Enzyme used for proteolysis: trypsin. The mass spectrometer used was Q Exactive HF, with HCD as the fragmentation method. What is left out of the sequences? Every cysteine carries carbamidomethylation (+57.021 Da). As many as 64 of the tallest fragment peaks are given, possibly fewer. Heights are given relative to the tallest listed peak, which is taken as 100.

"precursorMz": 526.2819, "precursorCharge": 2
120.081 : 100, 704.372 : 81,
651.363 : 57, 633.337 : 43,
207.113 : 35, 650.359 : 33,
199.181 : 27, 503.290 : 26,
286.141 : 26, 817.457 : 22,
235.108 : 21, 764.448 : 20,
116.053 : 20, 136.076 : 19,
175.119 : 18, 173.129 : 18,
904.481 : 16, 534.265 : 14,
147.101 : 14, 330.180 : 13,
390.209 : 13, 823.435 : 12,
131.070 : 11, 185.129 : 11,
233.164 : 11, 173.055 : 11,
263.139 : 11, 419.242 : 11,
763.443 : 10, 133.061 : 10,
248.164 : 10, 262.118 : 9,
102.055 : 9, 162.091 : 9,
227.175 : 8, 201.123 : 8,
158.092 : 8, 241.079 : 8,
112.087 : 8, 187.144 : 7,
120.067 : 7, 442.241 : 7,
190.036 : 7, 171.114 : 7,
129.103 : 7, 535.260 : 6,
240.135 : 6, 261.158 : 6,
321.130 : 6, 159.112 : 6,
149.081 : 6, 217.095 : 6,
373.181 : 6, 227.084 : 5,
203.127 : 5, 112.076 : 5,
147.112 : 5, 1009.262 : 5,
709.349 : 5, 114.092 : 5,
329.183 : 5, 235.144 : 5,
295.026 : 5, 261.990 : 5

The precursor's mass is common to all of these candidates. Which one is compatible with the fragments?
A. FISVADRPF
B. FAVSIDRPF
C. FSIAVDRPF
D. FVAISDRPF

The answer is C, FSIAVDRPF. Matched fragment ions of the b and y series: 6 for A, 4 for B, 8 for C and 4 for D.

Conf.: firm, 99%
Peak assignments: 263.14 y2+, 419.24 y3+, 534.27 y4+, 633.34 y5+, 704.37 y6+, 817.46 y7+, 904.48 y8+, 235.11 b2+, 217.10 b2-H2O+, 330.18 b3-H2O+, 207.11 a2+, 286.14 internal AVD, 442.24 internal AVDR, 112.09 Imm-R-NH3, 120.08 Imm-F